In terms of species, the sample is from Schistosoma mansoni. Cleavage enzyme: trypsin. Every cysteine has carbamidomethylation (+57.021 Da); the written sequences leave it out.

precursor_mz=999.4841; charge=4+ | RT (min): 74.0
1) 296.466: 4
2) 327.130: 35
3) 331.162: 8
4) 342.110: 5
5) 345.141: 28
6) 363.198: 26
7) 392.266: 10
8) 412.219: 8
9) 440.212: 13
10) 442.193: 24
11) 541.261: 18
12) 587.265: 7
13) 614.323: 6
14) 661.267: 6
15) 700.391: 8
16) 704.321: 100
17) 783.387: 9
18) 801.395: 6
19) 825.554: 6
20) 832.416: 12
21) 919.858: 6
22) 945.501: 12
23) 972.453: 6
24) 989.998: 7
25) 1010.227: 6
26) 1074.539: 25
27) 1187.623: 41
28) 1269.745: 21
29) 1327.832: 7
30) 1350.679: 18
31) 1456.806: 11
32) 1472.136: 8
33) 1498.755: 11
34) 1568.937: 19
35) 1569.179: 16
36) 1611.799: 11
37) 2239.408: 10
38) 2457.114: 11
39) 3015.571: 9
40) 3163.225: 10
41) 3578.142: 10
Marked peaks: 363.20 [y3] | 704.32 [y6] | 832.42 [y7] | 945.50 [y8] | 1074.54 [y9] | 1187.62 [y10] | 1350.68 [y11] | 1611.80 [y13] | 345.14 [b3] | 587.27 [b5] | 801.40 [b7] | 327.13 [b3-H2O] | 440.21 [b4-H2O] | 783.39 [b7-H2O] | 412.22 [int(PVTN)] | 442.19 [int(QPTD)] | 541.26 [int(PTDQV)]
Sequences that fit:
#1 DQTIELTWEQPTDQVSASGPVTNFYIELKPEDSTR [highly likely]
Modified residues: none | Molecular formula: C175H268N44O63 | Error: -1.2 ppm | Bond coverage: 11 of 34 | Order not fixed by the main ion series: D1-T3, I4-E5, L6-T7, W8-T22, N23-F24, P30-D32, S33-R35